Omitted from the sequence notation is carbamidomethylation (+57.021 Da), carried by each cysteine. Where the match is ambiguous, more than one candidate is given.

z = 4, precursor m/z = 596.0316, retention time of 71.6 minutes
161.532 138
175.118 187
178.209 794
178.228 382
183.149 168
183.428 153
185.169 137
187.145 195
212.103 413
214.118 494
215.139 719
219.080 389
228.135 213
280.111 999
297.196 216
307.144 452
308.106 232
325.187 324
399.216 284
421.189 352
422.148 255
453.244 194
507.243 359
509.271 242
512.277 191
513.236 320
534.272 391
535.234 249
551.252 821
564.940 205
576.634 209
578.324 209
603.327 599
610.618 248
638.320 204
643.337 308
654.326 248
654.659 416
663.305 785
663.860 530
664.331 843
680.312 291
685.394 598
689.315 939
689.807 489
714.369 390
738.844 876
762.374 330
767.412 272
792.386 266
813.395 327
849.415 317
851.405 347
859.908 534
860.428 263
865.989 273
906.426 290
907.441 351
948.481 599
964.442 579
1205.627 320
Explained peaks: y2 (307.144); y3 (421.189); y4 (534.272); y5 (663.305); y6 (762.374); y7 (849.415); y8 (964.442); y9(2+) (551.252); y11(2+) (689.315); y12(2+) (738.844); b2 (308.106); b4 (422.148); b5 (535.234); b14(2+) (859.908); y11-H2O(2+) (680.312); a2 (280.111); a5 (507.243); int(GGL) (228.135)
Potential peptides:
1. CFGGLQK(gg)VFEHDSVELNCK | very strong, 99%
Elemental formula: C102H157N29O33S2; Theoretical neutral mass: 2380.0940 Da; Mass error: +1.4 ppm; Cleavages seen: 13 of 18; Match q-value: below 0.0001; Observed mass: 2380.097 Da; Stretches of unproven order: C1-F2, Q6-K7, F9-E10, C18-K19

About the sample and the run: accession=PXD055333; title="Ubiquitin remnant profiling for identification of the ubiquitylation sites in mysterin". The sample material stems from Homo sapiens. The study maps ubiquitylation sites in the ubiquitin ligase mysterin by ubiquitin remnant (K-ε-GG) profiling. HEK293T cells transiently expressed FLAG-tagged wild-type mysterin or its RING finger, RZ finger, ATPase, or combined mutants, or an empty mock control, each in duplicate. Sample conditions: strain: HEK293T; material: cells; genotype: mysterin RZ finger mutant (H4509A) overexpression; extract: K-ε-GG ubiquitin remnant peptide enrichment. Digestion protease: trypsin. The measurements used Orbitrap Fusion Lumos as the mass spectrometer and HCD for fragmentation.